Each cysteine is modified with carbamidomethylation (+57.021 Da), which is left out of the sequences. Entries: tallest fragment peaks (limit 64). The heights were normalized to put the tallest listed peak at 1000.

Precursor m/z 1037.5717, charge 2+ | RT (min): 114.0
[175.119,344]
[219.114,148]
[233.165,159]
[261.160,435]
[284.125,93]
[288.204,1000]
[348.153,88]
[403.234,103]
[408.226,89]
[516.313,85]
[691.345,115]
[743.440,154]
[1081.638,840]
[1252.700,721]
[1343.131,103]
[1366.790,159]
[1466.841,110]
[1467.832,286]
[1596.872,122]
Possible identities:
1. LFFAETIGNPQINILDIR [99%]
Mods: none | Formula: C96H152N24O27 | Precursor mass error: +1.4 ppm | Share of listed intensity explained: 83% | Cleavages seen: 10 of 17 | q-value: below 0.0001 | Precursor neutral mass: 2073.129 Da | Order not shown by the fragments: L1-F2, A4-E5, T6-I7, G8-N9, P10-I12, N13-I14
Interpreted peaks:
- y1, 175.119
- y2, 288.204
- y3, 403.234
- y4, 516.313
- y6, 743.440
- y9, 1081.638
- y11, 1252.700
- y13, 1466.841
- b2, 261.160
- b3, 408.226
- b6-H2O, 691.345
- a2, 233.165
- FA internal, 219.114

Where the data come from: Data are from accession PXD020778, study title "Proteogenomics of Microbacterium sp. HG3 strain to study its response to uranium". Organism: Microbacterium sp. Sample conditions: strain: HG3. Protein cleavage by trypsin. The mass spectrometer was Q Exactive HF.